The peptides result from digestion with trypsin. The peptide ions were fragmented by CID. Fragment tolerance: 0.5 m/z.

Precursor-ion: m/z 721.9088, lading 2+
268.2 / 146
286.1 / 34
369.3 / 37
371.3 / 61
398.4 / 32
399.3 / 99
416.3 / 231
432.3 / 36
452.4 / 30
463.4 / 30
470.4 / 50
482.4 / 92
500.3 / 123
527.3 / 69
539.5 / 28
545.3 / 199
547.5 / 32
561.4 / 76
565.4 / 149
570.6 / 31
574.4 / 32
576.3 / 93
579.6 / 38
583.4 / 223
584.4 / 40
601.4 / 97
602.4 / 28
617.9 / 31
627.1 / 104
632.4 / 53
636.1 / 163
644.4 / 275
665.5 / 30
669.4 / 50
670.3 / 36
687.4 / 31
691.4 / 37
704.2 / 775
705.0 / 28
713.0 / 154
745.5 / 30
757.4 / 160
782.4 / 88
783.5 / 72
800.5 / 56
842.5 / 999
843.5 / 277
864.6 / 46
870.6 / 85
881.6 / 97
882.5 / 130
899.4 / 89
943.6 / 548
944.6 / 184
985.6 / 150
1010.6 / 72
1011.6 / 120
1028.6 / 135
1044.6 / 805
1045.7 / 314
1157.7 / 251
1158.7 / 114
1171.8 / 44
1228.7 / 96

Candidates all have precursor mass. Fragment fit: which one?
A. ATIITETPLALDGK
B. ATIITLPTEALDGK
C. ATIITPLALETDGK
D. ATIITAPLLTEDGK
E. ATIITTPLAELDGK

Result: E, ATIITTPLAELDGK.

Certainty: 0.99
Peaks accounted for:
432.3  y4
561.4  y5
632.4  y6
745.5  y7
842.5  y8
943.6  y9
1044.6  y10
1157.7  y11
579.6  y11^2
636.1  y12^2
286.1  b3
399.3  b4
500.3  b5
601.4  b6
882.5  b9
1011.6  b10
627.1  y12-H2O^2
268.2  b3-H2O
482.4  b5-H2O
583.4  b6-H2O
864.6  b9-H2O
371.3  a4
713.0  p-H2O^2
602.4  b6+i
843.5  y8+i
944.6  y9+i
1045.7  y10+i
1158.7  y11+i